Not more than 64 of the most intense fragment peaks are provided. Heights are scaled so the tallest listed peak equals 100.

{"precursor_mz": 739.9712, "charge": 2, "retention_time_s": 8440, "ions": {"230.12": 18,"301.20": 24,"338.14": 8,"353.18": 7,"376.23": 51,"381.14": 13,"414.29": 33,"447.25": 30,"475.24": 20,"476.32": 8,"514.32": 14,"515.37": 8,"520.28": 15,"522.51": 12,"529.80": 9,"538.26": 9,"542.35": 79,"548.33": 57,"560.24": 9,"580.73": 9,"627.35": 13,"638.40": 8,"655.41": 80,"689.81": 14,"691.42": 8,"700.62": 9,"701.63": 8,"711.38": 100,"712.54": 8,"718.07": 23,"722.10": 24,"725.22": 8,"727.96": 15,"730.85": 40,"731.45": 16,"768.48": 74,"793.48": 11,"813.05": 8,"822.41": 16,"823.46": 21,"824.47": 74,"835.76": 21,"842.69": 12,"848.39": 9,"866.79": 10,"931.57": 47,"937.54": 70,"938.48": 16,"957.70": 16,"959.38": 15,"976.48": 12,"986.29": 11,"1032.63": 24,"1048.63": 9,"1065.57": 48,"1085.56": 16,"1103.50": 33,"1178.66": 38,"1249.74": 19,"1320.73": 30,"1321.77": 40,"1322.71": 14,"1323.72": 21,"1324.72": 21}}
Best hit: (tmt)-ALQLLYTAK(tmt) (confidence 0.99)
PTMs: a TMT 6/10/11-plex tag on the N-terminus and a TMT 6/10/11-plex tag on K9; Calculated monoisotopic mass: 1477.9274 Da; Precursor mass error: +0.3 ppm; Share of listed intensity explained: 62%; Cleavages seen: 8 of 8; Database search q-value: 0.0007; From protein: Talin-1 (TLN1, Q9Y490); Species: Homo sapiens; Peptide ends: one end was not made by the enzyme; Order not shown by the fragments: none
Fragment matches:
| m/z | ion |
|---|---|
| 376.23 | y1 |
| 447.25 | y2 |
| 548.33 | y3 |
| 711.38 | y4 |
| 824.47 | y5 |
| 937.54 | y6 |
| 1065.57 | y7 |
| 1178.66 | y8 |
| 301.20 | b1 |
| 414.29 | b2 |
| 542.35 | b3 |
| 655.41 | b4 |
| 768.48 | b5 |
| 931.57 | b6 |
| 1032.63 | b7 |
| 1103.50 | b8 |
| 1048.63 | y7-NH3 |
| 638.40 | b4-NH3 |
| 1085.56 | b8-H2O |
| 514.32 | a3 |
| 730.85 | precursor-H2O^2 |
| 712.54 | y4 iso1 |
| 938.48 | y6 iso1 |

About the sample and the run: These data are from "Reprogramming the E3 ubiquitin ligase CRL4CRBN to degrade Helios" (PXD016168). The sample material stems from Homo sapiens. Experimental condition: run type: fraction series; strain: Jurkat; material: cells; health: T-cell acute lymphoblastic leukemia cell line; time: 4 hours; tmt channels: vehicle (DMSO) x3, ALV1 1 µM, ALV2 1 µM; fraction: 6. The digest was prepared with trypsin. Mass spectrometer: Orbitrap Fusion Lumos. Fragmentation method: CID. Low-resolution MS/MS; allow 0.5 m/z on fragment masses.